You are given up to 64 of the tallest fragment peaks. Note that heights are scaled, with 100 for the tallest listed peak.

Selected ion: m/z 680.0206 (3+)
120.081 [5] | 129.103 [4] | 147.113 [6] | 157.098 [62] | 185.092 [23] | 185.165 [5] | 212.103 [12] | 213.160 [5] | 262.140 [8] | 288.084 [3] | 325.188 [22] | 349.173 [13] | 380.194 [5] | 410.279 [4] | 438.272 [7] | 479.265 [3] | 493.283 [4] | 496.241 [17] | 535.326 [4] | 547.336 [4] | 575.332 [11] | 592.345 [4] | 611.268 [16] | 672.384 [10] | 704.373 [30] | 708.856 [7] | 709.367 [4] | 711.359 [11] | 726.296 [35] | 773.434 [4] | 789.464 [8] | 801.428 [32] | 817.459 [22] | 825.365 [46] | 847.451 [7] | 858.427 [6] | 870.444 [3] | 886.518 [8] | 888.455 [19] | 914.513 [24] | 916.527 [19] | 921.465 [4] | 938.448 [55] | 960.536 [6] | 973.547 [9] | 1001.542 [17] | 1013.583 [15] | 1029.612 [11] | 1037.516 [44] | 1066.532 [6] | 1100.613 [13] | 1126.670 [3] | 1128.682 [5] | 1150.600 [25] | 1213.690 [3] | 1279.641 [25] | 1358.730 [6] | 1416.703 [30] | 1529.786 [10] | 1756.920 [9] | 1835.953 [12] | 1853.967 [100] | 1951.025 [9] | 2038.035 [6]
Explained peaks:
- y1 +K, 147.113
- y2 +D, 262.140
- y3 +S, 349.173
- y4 +F, 496.241
- y5 +D, 611.268
- y6 +D, 726.296
- y7 +V, 825.365
- y8 +L, 938.448
- y9 +V, 1037.516
- y10 +I, 1150.600
- y11 +E, 1279.641
- y12 +H, 1416.703
- y12++, 708.856
- y13 +L, 1529.786
- y15 +NL, 1756.920
- y16 +P, 1853.967
- y17 +P, 1951.025
- b2 +SP, 185.092
- b8, 888.455
- b9 +I, 1001.542
- b10 +V, 1100.613
- b11 +L, 1213.690
- y1-H2O, 129.103
- y16-H2O, 1835.953
- b8-H2O, 870.444
- a2, 157.098
- a9, 973.547
- IV-CO internal, 185.165
- PN internal, 212.103
- IV internal, 213.160
- PNL internal, 325.188
- LHE internal, 380.194
- PNLL internal, 438.272
- HEIV internal, 479.265
- PPNLL internal, 535.326
- PNLLH internal, 575.332
- PPNLLH internal, 672.384
- PNLLHE internal, 704.373
- imm(F), 120.081
Sequence: SPPNLLHEIVLVDDFSDK, possible or SPPNILHEIVLVDDFSDK, unlikely
I/L variants: identical fragment masses.
Observed mass: 2037.040 Da

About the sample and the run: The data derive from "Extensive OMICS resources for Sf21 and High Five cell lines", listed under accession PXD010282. Species in the dataset: Spodoptera frugiperda and Trichoplusia ni. Recorded for this sample: strain: High Five; material: cells; extract: tryptic peptides, high pH reversed-phase prefractionated; method: MaxQuant Andromeda peak list, HCD FTMS. The digest was prepared with trypsin. The peak lists were processed by MaxQuant, which moves fragments of known charge to their 1+ m/z.